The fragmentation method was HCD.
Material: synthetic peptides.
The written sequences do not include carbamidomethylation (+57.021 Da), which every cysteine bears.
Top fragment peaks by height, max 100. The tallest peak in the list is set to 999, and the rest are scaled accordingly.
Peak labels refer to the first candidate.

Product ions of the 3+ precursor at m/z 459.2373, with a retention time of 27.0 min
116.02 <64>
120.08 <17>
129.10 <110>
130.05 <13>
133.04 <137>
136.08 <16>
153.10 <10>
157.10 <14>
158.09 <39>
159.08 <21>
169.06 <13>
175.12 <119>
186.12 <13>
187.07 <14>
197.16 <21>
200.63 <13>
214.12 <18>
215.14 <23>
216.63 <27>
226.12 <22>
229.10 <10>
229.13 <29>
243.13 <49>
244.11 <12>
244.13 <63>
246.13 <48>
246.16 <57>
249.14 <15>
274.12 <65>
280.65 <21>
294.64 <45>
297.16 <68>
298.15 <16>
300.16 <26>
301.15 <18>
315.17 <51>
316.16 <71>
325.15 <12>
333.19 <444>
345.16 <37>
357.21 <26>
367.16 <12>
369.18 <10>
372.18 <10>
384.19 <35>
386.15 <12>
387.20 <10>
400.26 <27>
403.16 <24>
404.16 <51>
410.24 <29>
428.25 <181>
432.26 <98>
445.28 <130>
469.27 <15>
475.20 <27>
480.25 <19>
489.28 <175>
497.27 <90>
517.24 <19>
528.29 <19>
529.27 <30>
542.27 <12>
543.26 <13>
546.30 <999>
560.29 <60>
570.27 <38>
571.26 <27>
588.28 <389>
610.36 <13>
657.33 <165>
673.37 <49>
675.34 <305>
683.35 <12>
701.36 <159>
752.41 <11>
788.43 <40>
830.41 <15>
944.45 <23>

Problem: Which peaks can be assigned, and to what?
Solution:
m/z 129.10: int(GV-CO)
m/z 133.04: imm(C(cam))
m/z 157.10: int(GV)
m/z 158.09: y1-NH3
m/z 159.08: int(SA)
m/z 175.12: y1
m/z 187.07: int(DA)
m/z 214.12: int(GGV)
m/z 215.14: int(LE-CO)
m/z 216.63: y4++
m/z 226.12: b2-H2O
m/z 229.13: y2-NH3
m/z 243.13: int(LE)
m/z 246.13: int(LC-CO)
m/z 246.16: y2
m/z 274.12: int(LC)
m/z 294.64: b5++
m/z 297.16: b3-H2O
m/z 300.16: int(DAL)
m/z 301.15: int(GGVS)
m/z 315.17: b3
m/z 316.16: y3-NH3
m/z 333.19: y3
m/z 345.16: int(ALC)
m/z 387.20: int(LCL)
m/z 400.26: a4
m/z 403.16: int(CLE)
m/z 410.24: b4-H2O
m/z 428.25: b4
m/z 432.26: y4
m/z 489.28: y5
m/z 528.29: y6-H2O
m/z 529.27: y6-NH3
m/z 546.30: y6
m/z 560.29: a5
m/z 570.27: b5-H2O
m/z 571.26: b5-NH3
m/z 588.28: b5
m/z 657.33: y7-H2O
m/z 673.37: a6
m/z 675.34: y7
m/z 683.35: b6-H2O
m/z 701.36: b6
m/z 788.43: y8
m/z 830.41: b7
m/z 944.45: b9

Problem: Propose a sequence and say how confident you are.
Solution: KDALCLEGGVSAR
Certainty: 99%